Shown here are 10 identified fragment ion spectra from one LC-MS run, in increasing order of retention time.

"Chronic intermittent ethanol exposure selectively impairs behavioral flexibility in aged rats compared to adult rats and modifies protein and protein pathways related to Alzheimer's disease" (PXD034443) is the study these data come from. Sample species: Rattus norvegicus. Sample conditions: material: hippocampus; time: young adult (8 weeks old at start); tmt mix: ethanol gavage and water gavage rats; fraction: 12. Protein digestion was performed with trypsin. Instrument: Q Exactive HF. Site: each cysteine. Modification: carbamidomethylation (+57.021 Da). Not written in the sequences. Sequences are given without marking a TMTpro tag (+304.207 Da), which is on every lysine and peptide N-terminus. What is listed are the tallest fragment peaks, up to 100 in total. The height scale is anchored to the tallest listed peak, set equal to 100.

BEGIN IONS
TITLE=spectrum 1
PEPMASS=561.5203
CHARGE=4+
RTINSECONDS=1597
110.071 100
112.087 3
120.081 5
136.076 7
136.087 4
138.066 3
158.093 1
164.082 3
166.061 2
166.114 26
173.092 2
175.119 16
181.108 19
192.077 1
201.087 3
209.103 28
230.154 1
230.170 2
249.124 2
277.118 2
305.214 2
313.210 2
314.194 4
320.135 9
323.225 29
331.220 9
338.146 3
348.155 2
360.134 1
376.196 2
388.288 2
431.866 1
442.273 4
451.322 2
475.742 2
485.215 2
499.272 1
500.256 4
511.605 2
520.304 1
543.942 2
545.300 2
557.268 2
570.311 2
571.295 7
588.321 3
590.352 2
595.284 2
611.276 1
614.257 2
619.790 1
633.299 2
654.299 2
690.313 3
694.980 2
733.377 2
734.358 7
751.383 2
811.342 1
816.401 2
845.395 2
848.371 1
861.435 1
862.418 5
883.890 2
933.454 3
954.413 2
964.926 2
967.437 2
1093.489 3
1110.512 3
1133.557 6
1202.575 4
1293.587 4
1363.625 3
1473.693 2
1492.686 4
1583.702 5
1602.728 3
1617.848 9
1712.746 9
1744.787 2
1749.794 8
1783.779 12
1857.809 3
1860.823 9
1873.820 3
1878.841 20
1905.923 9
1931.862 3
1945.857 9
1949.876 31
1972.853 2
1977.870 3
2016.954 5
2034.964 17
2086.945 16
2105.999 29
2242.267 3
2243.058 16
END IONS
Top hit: HAEFESQCAQYAADRR (99%)
Mods: only the fixed ones; Source protein: Neurobeachin (Nbea, A0A8I6AP41); Protein positions: 1989-2004
Fragment assignments: 110.071 is imm H | 112.087 is imm R-NH3 | 120.081 is imm F | 136.076 is imm Y | 158.093 is y1-NH3 | 166.114 is y2^2 | 173.092 is internal AE-CO | 175.119 is y1 | 201.087 is internal AE | 249.124 is internal EF-CO | 277.118 is internal EF | 305.214 is cleaved tag | 313.210 is y2-H2O | 314.194 is y2-NH3 | 331.220 is y2 | 348.155 is internal AEF | 360.134 is internal QCA | 376.196 is y6^2 | 442.273 is b1 | 475.742 is y8^2 | 499.272 is y4-H2O | 500.256 is y4-NH3 | 557.268 is prec-NH3^4 | 570.311 is y5-H2O | 571.295 is y5-NH3 | 588.321 is y5 | 611.276 is y10-NH3^2 | 619.790 is y10^2 | 654.299 is y11-H2O^2 | 733.377 is y6-H2O | 734.358 is y6-NH3 | 751.383 is y6 | 861.435 is y7-H2O | 862.418 is y7-NH3 | 933.454 is y8-NH3 | 1093.489 is y9-NH3 | 1110.512 is y9 | 1133.557 is b7 | 1293.587 is b8 | 1492.686 is b10 | 1583.702 is y13-H2O | 1712.746 is y14-H2O | 1783.779 is y15-H2O | 2243.058 is prec

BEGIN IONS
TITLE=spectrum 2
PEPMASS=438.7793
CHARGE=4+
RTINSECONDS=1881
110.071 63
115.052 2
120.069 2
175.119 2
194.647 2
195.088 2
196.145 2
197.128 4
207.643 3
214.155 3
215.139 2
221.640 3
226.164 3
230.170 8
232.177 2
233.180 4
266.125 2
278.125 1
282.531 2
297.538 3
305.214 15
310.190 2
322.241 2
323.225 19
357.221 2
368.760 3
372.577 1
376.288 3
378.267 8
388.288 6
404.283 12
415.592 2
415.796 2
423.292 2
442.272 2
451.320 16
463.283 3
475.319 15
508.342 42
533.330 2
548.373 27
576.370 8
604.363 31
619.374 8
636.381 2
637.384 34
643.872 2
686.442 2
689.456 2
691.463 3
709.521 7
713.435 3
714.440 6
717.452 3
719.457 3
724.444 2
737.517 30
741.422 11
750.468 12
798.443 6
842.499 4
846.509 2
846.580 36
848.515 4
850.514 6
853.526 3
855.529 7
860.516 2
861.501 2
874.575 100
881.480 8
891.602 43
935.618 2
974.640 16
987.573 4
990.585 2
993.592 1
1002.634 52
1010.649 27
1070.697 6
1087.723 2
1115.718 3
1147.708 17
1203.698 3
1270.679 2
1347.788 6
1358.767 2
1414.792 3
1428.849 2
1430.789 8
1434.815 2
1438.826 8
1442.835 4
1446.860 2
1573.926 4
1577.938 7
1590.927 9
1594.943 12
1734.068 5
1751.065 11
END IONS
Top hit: KHQLEGK (99%)
Mods: only the fixed ones; Source protein: Intersectin-1 (Itsn1, Q9WVE9); Protein positions: 488-494
Fragment assignments: 110.071 is imm H | 226.164 is y1^2 | 266.125 is internal HQ | 305.214 is cleaved tag | 310.190 is y3-H2O^2 | 372.577 is b4^3 | 415.592 is b5^3 | 451.320 is y1 | 508.342 is y2 | 619.374 is y3-H2O | 637.384 is y3 | 709.521 is a1 | 737.517 is b1 | 750.468 is y4 | 846.580 is a2 | 860.516 is y5-H2O | 861.501 is y5-NH3 | 874.575 is b2 | 974.640 is a3 | 1002.634 is b3 | 1087.723 is a4 | 1115.718 is b4

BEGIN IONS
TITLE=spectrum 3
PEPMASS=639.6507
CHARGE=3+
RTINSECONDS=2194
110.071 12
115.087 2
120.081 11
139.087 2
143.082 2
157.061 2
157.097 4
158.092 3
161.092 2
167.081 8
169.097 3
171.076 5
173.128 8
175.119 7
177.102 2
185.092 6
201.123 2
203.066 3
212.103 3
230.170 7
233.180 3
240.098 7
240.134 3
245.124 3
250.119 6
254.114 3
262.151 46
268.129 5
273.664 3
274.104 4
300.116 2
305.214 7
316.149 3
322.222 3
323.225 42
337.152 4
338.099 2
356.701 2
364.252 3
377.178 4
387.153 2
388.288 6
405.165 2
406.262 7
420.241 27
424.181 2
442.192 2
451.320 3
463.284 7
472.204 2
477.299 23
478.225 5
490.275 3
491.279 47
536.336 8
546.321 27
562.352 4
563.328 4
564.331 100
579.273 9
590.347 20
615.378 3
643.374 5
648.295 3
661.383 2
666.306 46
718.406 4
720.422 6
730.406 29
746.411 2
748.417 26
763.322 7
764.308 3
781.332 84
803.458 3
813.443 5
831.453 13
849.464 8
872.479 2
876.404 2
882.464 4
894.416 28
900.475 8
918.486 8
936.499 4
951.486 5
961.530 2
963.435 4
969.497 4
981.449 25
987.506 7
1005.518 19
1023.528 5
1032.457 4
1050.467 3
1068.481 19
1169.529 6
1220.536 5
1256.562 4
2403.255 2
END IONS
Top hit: TASPSTSSIDSTTDSR (99%)
Mods: only the fixed ones
Fragment assignments: 157.097 is internal SP-CO | 158.092 is y1-NH3 | 167.081 is internal SP-H2O | 173.128 is internal SI-CO | 175.119 is y1 | 185.092 is internal SP | 201.123 is internal SI | 203.066 is internal DS | 245.124 is y2-NH3 | 262.151 is y2 | 305.214 is cleaved tag | 316.149 is internal SID | 377.178 is y3 | 405.165 is internal DSTT | 406.262 is b1 | 477.299 is b2 | 478.225 is y4 | 536.336 is a3 | 546.321 is b3-H2O | 564.331 is b3 | 579.273 is y5 | 643.374 is b4-H2O | 648.295 is y6-H2O | 661.383 is b4 | 666.306 is y6 | 720.422 is a5 | 730.406 is b5-H2O | 748.417 is b5 | 763.322 is y7-H2O | 764.308 is y7-NH3 | 781.332 is y7 | 831.453 is b6-H2O | 849.464 is b6 | 876.404 is y8-H2O | 894.416 is y8 | 918.486 is b7-H2O | 936.499 is b7 | 963.435 is y9-H2O | 981.449 is y9 | 1005.518 is b8-H2O | 1023.528 is b8 | 1050.467 is y10-H2O | 1068.481 is y10 | 1169.529 is y11 | 1256.562 is y12

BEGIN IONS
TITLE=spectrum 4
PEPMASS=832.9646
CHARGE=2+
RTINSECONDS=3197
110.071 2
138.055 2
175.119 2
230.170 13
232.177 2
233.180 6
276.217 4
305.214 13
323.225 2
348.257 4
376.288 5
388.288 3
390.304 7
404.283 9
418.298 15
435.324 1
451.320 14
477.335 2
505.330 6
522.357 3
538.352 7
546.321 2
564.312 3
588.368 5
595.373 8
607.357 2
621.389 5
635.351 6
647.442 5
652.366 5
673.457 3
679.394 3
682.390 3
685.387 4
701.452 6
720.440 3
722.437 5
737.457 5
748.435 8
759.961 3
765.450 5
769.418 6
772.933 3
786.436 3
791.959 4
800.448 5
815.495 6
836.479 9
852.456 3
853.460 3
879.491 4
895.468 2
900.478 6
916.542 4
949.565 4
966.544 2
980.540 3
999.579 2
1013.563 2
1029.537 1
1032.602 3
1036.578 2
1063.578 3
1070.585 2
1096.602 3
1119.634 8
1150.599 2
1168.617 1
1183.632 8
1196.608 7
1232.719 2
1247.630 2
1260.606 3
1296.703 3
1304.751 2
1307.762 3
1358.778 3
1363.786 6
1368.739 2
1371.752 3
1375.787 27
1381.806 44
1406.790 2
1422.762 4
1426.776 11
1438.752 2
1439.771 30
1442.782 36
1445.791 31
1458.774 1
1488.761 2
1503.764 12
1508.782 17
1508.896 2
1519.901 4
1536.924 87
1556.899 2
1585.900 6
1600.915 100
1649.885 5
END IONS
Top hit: LSM(ox)INTM(ox)SK (90%)
Mods: oxidation on M3 and oxidation on M7; Source protein: Endophilin-A1 (Sh3gl2, O35179); Protein positions: 68-76
Fragment assignments: 305.214 is cleaved tag | 390.304 is a1 | 418.298 is b1 | 451.320 is y1 | 477.335 is a2 | 505.330 is b2 | 538.352 is y2 | 588.368 is b3-CH4SO | 621.389 is y3-CH4SO | 652.366 is b3 | 685.387 is y3 | 701.452 is b4-CH4SO | 722.437 is y4-CH4SO | 737.457 is a4 | 765.450 is b4 | 786.436 is y4 | 815.495 is b5-CH4SO | 836.479 is y5-CH4SO | 879.491 is b5 | 900.478 is y5 | 916.542 is b6-CH4SO | 949.565 is y6-CH4SO | 980.540 is b6 | 1013.563 is y6 | 1063.578 is b7-CH4SO | 1096.602 is y7-CH4SO | 1183.632 is y8-CH4SO | 1196.608 is b8-H2O | 1247.630 is y8
Further peaks fit a co-eluting peptide: VCALM(ox)SCAK, charge 2, m/z 832.44; its peaks: 522.357 is y2 | 564.312 is b2 | 635.351 is b3 | 682.390 is y3 | 748.435 is b4 | 769.418 is y4 | 895.468 is b5 | 1029.537 is y6 | 1260.606 is y8

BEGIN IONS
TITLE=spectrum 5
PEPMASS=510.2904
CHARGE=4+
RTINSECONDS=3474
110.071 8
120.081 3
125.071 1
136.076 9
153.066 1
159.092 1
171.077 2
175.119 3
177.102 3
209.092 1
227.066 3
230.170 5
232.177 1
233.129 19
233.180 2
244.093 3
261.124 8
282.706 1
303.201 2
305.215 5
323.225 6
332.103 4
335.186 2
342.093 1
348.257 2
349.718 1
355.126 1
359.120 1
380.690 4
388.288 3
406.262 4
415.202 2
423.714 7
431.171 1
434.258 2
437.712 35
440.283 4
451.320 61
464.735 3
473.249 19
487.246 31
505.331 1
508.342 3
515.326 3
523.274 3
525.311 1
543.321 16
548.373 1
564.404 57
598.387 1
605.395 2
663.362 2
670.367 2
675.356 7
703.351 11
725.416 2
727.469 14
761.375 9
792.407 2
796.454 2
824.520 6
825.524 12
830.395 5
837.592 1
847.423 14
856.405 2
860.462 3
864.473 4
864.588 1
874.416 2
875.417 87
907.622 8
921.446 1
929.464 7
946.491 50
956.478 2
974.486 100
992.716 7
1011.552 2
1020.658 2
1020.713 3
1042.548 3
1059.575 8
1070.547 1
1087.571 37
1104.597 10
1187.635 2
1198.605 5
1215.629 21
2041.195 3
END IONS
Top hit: THCGNVLQPYLK (99%)
Mods: only the fixed ones; Source protein: Phytanoyl-CoA hydroxylase-interacting protein (Phyhip, Q568Z9); Protein positions: 154-165
Fragment assignments: 110.071 is imm H | 136.076 is imm Y | 282.706 is y2^2 | 305.215 is cleaved tag | 332.103 is internal CGN | 380.690 is b4^2 | 406.262 is b1 | 431.171 is internal CGNV | 437.712 is b5^2 | 451.320 is y1 | 487.246 is b6^2 | 515.326 is a2 | 525.311 is b2-H2O | 543.321 is b2 | 564.404 is y2 | 675.356 is a3 | 703.351 is b3 | 727.469 is y3 | 824.520 is y4 | 856.405 is b5-H2O | 874.416 is b5

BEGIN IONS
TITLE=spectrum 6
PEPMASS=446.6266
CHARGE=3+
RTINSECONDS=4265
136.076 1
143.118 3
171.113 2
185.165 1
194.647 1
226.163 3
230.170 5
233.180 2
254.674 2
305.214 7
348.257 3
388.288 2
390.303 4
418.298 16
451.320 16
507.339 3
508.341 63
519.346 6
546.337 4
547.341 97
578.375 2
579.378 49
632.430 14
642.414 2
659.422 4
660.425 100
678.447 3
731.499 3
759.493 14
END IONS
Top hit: LELVAGK (99%)
Mods: only the fixed ones
Fragment assignments: 143.118 is internal VA-CO | 171.113 is internal VA | 226.163 is y1^2 | 254.674 is y2^2 | 305.214 is cleaved tag | 390.303 is a1 | 418.298 is b1 | 451.320 is y1 | 508.341 is y2 | 519.346 is a2 | 547.341 is b2 | 579.378 is y3 | 632.430 is a3 | 642.414 is b3-H2O | 660.425 is b3 | 678.447 is y4 | 731.499 is a4 | 759.493 is b4

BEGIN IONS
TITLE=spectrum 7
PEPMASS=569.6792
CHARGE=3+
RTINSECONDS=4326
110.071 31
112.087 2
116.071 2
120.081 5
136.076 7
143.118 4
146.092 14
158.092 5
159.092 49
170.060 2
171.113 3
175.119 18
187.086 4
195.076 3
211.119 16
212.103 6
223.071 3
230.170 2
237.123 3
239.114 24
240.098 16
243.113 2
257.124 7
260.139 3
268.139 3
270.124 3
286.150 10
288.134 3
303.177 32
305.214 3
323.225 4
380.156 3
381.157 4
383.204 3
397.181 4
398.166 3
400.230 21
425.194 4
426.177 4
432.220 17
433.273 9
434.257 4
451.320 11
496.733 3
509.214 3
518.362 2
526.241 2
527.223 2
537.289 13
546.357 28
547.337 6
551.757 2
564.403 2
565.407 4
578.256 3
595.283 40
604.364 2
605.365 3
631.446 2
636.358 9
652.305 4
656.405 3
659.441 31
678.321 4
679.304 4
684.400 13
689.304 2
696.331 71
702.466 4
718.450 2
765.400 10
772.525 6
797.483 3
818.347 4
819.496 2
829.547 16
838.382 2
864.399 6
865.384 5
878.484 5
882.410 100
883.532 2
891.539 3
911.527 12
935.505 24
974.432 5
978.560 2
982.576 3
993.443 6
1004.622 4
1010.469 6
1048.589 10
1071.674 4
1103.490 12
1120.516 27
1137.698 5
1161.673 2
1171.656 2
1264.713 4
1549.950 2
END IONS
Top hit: GALIIGLEVHPAGR (99%)
Mods: only the fixed ones; Source protein: 5-taurinomethyluridine-[tRNA] synthase subunit MTO1, mitochondrial (Mto1, A6I1J8); Protein positions: 198-211
Fragment assignments: 110.071 is imm H | 112.087 is imm R-NH3 | 158.092 is y1-NH3 | 175.119 is y1 | 286.150 is y3-NH3 | 303.177 is y3 | 305.214 is cleaved tag | 383.204 is y7^2 | 400.230 is y4 | 433.273 is b2 | 518.362 is a3 | 537.289 is y5 | 546.357 is b3 | 631.446 is a4 | 636.358 is y6 | 659.441 is b4 | 765.400 is y7 | 772.525 is b5 | 829.547 is b6 | 878.484 is y8 | 935.505 is y9 | 1048.589 is y10 | 1071.674 is b8 | 1161.673 is y11

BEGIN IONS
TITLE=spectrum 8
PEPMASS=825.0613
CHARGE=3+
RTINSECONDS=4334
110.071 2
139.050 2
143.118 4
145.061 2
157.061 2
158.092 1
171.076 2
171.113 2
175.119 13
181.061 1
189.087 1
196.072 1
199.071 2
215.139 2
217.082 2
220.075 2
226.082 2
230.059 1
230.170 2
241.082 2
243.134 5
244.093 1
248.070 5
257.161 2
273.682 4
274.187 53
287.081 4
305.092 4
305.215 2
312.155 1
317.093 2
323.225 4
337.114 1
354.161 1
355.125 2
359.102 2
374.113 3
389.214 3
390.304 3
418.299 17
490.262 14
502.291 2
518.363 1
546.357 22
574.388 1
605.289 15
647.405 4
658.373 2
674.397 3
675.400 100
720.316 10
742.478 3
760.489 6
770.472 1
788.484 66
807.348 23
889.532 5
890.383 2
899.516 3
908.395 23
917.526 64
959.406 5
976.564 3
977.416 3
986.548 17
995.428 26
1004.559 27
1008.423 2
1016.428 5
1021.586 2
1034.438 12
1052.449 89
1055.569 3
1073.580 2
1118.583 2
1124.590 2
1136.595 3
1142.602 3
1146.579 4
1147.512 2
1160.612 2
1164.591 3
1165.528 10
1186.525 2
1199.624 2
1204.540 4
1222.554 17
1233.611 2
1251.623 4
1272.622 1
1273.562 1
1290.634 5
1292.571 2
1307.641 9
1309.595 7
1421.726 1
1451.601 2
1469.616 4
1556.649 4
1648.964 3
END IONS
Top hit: LQELESCSGLGSTSDDTDVR (99%)
Mods: only the fixed ones; Source protein: GTPase activating protein and VPS9 domains 1 (Gapvd1, A0A8I5Y674); Protein positions: 762-781
Fragment assignments: 143.118 is internal GL-CO | 145.061 is internal SG | 158.092 is y1-NH3 | 171.076 is internal ST-H2O | 171.113 is internal GL | 175.119 is y1 | 189.087 is internal ST | 199.071 is internal ES-H2O | 215.139 is internal EL-CO | 217.082 is internal ES | 220.075 is internal SC-CO | 230.059 is internal SC-H2O | 243.134 is internal EL | 248.070 is internal SC | 257.161 is y2-NH3 | 274.187 is y2 | 287.081 is internal CSG-H2O | 305.092 is internal CSG | 305.215 is cleaved tag | 389.214 is y3 | 390.304 is a1 | 418.299 is b1 | 490.262 is y4 | 518.363 is a2 | 546.357 is b2 | 605.289 is y5 | 647.405 is a3 | 658.373 is b3-NH3 | 675.400 is b3 | 720.316 is y6 | 760.489 is a4 | 770.472 is b4-H2O | 788.484 is b4 | 807.348 is y7 | 889.532 is a5 | 890.383 is y8-H2O | 899.516 is b5-H2O | 908.395 is y8 | 917.526 is b5 | 976.564 is a6 | 977.416 is y9-H2O | 986.548 is b6-H2O | 995.428 is y9 | 1004.559 is b6 | 1034.438 is y10-H2O | 1052.449 is y10 | 1136.595 is a7 | 1146.579 is b7-H2O | 1164.591 is b7 | 1165.528 is y11 | 1204.540 is y12-H2O | 1222.554 is y12 | 1233.611 is b8-H2O | 1251.623 is b8 | 1290.634 is b9-H2O | 1292.571 is y13-NH3 | 1309.595 is y13 | 1421.726 is b10 | 1451.601 is y14-H2O | 1469.616 is y14 | 1556.649 is y15

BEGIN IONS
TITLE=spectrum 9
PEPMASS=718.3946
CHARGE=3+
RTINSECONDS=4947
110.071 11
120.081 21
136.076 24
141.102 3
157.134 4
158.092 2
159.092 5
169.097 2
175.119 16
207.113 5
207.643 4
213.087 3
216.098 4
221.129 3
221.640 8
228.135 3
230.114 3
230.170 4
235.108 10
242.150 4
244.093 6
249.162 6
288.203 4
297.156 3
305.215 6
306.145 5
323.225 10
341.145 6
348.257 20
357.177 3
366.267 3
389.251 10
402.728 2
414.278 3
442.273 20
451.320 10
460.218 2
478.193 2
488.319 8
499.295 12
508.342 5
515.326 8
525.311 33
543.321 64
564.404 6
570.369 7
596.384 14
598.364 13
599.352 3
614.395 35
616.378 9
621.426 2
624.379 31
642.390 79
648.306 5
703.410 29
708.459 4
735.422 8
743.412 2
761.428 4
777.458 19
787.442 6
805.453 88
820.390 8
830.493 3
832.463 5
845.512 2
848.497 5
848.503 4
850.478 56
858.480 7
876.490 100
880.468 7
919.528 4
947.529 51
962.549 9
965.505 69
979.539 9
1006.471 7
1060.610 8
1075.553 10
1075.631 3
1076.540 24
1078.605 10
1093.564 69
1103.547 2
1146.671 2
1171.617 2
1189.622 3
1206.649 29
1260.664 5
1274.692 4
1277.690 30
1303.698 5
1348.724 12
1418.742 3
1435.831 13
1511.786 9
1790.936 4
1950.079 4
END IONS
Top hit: HTVYAALQDFSQVTLR (99%)
Mods: only the fixed ones
Fragment assignments: 110.071 is imm H | 120.081 is imm F | 136.076 is imm Y | 158.092 is y1-NH3 | 175.119 is y1 | 207.113 is internal YA-CO | 216.098 is internal SQ | 221.640 is b1^2 | 228.135 is internal QV | 235.108 is internal YA | 242.150 is internal LQ | 244.093 is internal QD | 288.203 is y2 | 305.215 is cleaved tag | 306.145 is internal YAA | 357.177 is internal LQD | 389.251 is y3 | 414.278 is a1 | 442.273 is b1 | 478.193 is internal QDFS | 488.319 is y4 | 515.326 is a2 | 525.311 is b2-H2O | 543.321 is b2 | 598.364 is y5-H2O | 599.352 is y5-NH3 | 614.395 is a3 | 616.378 is y5 | 624.379 is b3-H2O | 642.390 is b3 | 703.410 is y6 | 777.458 is a4 | 787.442 is b4-H2O | 805.453 is b4 | 832.463 is y7-H2O | 848.497 is a5 | 850.478 is y7 | 858.480 is b5-H2O | 876.490 is b5 | 919.528 is a6 | 947.529 is b6 | 965.505 is y8 | 1060.610 is b7 | 1075.553 is y9-H2O | 1076.540 is y9-NH3 | 1093.564 is y9 | 1189.622 is y10-NH3 | 1206.649 is y10 | 1260.664 is y11-NH3 | 1277.690 is y11 | 1303.698 is b9 | 1348.724 is y12 | 1511.786 is y13

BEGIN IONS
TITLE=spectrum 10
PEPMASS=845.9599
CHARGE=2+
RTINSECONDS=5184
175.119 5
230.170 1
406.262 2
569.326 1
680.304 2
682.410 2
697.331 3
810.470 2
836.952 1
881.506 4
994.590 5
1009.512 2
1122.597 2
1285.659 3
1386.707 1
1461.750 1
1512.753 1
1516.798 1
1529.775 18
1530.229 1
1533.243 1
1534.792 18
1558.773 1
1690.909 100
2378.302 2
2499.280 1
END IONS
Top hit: TYLQALPYFDR (99%)
Mods: only the fixed ones
Fragment assignments: 175.119 is y1 | 406.262 is b1 | 569.326 is b2 | 680.304 is y5-NH3 | 682.410 is b3 | 697.331 is y5 | 810.470 is b4 | 836.952 is prec-H2O^2 | 881.506 is b5 | 994.590 is b6 | 1009.512 is y8 | 1122.597 is y9 | 1285.659 is y10 | 1516.798 is b10 | 1690.909 is prec